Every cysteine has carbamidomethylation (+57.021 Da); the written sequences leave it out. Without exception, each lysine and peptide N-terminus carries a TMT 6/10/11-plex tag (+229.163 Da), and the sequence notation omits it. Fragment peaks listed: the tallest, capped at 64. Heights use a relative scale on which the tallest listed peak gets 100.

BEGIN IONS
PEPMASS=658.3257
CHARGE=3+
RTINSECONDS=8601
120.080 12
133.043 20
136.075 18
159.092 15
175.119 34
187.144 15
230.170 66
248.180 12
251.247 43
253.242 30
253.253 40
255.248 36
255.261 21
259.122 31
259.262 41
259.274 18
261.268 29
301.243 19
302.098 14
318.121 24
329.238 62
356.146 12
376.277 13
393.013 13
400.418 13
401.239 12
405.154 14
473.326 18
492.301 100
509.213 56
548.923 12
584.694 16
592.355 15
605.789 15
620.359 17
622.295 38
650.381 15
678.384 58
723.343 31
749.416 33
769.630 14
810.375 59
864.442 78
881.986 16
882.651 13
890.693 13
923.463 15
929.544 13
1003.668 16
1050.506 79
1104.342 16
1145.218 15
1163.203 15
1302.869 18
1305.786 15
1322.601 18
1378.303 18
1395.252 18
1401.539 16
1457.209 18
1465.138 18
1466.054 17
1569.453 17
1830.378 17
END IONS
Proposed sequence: VYWADADLSTISSCR - confident, 99%
Modified residues: only the fixed ones | Elemental formula: C83[13C]4H134N21[15N]O28S | Mass error: -0.5 ppm | Explained intensity: 51% | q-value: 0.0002 | Protein match: Low-density lipoprotein receptor-related protein 4 (MGAL_10B001172, A0A8B6GDJ8) | Location: 836-850 | Organism: Mytilus galloprovincialis
Explained peaks: y(1) at 175.119, y(4) at 509.213, y(5) at 622.295, y(6) at 723.343, y(7) at 810.375, y(8) at 923.463, b(1) at 329.238, b(2) at 492.301, b(3) at 678.384, b(4) at 749.416, b(5) at 864.442, b(7) at 1050.506, y(2)-NH3 at 318.121, y(3)-NH3 at 405.154, a(1) at 301.243, a(3) at 650.381, int. DAD at 302.098, Imm-C(cam) at 133.043, Imm-Y at 136.075, Imm-W at 159.092, intact tag at 230.170

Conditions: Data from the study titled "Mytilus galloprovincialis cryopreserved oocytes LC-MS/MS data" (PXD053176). This sample is of Mytilus galloprovincialis origin. Sample conditions: material: oocytes; multiplexed conditions: seawater control, DMSO 1.5 M, ethylene glycol 1.5 M, each cryoprotectant with flash freezing or monitored slow freezing; fraction: 5. The proteins were cleaved with trypsin. Instrument used: LTQ Orbitrap Elite.